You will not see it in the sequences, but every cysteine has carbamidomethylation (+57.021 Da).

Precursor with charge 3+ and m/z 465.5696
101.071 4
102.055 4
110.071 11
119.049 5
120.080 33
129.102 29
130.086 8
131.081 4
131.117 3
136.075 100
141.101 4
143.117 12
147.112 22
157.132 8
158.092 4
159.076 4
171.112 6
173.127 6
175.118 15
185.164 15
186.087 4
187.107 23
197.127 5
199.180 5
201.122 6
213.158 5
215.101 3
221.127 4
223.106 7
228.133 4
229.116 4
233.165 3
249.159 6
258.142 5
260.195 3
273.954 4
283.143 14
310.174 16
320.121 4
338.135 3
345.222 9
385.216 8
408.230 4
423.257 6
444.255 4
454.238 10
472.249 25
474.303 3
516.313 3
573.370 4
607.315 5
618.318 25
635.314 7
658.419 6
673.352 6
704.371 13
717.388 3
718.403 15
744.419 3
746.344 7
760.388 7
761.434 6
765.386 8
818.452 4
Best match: RVESYSSYIYK (0.99)
Mods: none
Formula: C64H95N15O20
Calculated monoisotopic mass: 1393.6878 Da
Share of listed intensity explained: 49%
Cleavages seen: 7 of 10
Matched peaks:
147.112 y1
310.174 y2
423.257 y3
673.352 y5
760.388 y6
385.216 b3
472.249 b4
635.314 b5
129.102 y1-H2O
130.086 y1-NH3
120.080 b2-NH3++
454.238 b4-H2O
444.255 a4
607.315 a5
201.122 int. VE-CO
229.116 int. VE
320.121 int. SYS-H2O
338.135 int. SYS
102.055 imm(E)
136.075 imm(Y)

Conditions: Metaproteomics of free-living bacterioplankton (0.2–3 µm) during a North Sea spring phytoplankton bloom, sampled at 7 am and 9 pm on three consecutive days to resolve semi-diurnal changes, plus single morning samples six days before and four days after to capture longer-term changes. Each filter was analysed in replicate by gel fractionation LC-MS/MS. Conditions of this sample: organism: bacterioplankton community (unclassified bacteria); material: seawater, 0.2-3 µm filter fraction (free-living bacteria); setting: coastal North Sea, 1 m depth, spring phytoplankton bloom; time: sampling day 7; time of day: 9 pm (late); fraction: gel slice 19. The protease used was trypsin. Mass spectrometer Q Exactive, fragmentation HCD.